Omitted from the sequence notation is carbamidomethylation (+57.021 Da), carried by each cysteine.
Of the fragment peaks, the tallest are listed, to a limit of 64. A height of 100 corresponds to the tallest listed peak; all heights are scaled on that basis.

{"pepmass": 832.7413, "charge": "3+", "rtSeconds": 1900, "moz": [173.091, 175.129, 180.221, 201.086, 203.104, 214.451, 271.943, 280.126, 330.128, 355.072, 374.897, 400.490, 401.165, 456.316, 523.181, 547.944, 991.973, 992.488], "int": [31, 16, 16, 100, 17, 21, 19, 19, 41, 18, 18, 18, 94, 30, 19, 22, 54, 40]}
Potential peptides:
1. AEEAIPETQEGEEGQEGQKPIVK [0.60]
Measured neutral mass: 2495.202 Da
Explained peaks: 456.316: y4, 991.973: y18^2, 201.086: b2, 330.128: b3, 401.165: b4, 173.091: a2

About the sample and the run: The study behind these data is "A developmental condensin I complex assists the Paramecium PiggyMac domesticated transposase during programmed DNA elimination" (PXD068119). Sample species: Paramecium tetraurelia. Digestion protease: trypsin. Measured on timsTOF Pro 2.